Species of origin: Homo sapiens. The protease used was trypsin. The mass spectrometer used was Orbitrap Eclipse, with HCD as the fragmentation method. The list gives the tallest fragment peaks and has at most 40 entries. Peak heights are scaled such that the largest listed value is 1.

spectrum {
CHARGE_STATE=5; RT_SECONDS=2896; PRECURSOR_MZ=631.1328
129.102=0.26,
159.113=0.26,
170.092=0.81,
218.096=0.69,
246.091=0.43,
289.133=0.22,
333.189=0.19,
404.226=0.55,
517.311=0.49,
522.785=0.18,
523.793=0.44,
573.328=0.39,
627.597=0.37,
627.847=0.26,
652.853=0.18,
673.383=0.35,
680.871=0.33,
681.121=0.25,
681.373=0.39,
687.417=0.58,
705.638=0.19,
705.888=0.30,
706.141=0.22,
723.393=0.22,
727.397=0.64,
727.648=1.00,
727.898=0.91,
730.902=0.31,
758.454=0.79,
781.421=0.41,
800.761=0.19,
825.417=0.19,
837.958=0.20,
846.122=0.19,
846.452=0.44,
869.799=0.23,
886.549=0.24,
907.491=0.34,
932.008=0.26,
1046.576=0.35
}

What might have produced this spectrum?
NMSVIAHVDHGKSTLTDSLVC[+57.0215]KAGIIASAR
Chance of being right: 99%

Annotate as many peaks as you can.
218.10: a2
246.09: b2
289.13: internal-C[+57.0215]K
333.19: y3
404.23: y4
517.31: y5
523.79: y10++
573.33: y11++
673.38: y13++
687.42: y7
730.90: y14++
758.45: y8
781.42: y15++
837.96: y16++
846.12: y24+++
846.45: y24+++ M+1
869.80: y25+++
886.55: y9
907.49: y26+++
932.01: y18++
1046.58: y10

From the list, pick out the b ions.
b2.

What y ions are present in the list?
y3, y4, y5, y7, y8, y9, y10, y11, y13, y14, y15, y16, y18, y24, y25 and y26.